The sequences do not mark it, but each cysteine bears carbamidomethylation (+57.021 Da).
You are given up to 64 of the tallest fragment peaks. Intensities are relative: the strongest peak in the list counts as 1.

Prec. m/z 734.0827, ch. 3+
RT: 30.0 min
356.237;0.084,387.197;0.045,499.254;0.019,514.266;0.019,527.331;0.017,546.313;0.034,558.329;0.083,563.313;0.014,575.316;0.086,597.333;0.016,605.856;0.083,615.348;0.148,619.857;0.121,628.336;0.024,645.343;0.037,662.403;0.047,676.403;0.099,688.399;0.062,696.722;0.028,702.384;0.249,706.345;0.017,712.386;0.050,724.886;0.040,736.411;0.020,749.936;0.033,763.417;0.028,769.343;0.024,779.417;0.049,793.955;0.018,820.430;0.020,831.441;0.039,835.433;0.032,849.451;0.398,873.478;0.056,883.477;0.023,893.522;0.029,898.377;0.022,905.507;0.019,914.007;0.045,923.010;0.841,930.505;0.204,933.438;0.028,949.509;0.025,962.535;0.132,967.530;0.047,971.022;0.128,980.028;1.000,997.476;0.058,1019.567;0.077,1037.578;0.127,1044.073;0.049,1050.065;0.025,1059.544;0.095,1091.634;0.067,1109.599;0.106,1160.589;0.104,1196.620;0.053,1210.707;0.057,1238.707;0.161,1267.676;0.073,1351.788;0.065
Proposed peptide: LKNPNRPIASFIFSGPTGVGK
Confidence in the match: almost certain, 99%
Other possibilities: nothing close
Mods: none | Elemental formula: C101H162N28O27 | Theoretical neutral mass: 2199.2164 Da | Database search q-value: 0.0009 | Precursor neutral mass: 2199.226 Da | Residues whose order the peaks leave open: P4-I8, P16-G18, V19-K21
Marked peaks: b10++ at 546.31, y6+ at 558.33, y7-H2O+ at 597.33, y7+ at 615.35, b11++ at 619.86, b12++ at 676.40, y8+ at 702.38, b13++ at 749.94, y9-H2O+ at 831.44, y9+ at 849.45, y18-H2O++ at 914.01, y18++ at 923.01, b18++ at 949.51, y10+ at 962.54, y19-H2O++ at 971.02, y19++ at 980.03, y20++ at 1044.07, b10+ at 1091.63, y11+ at 1109.60, y12+ at 1196.62, a11+ at 1210.71, b11+ at 1238.71, y13+ at 1267.68, b12+ at 1351.79

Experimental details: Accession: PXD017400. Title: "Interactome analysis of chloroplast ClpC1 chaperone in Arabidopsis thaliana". Sample source (organism): Arabidopsis thaliana. Experimental condition: material: rosette leaf, StrepTactin affinity eluate. The sample was digested using trypsin. The instrument used was Q Exactive.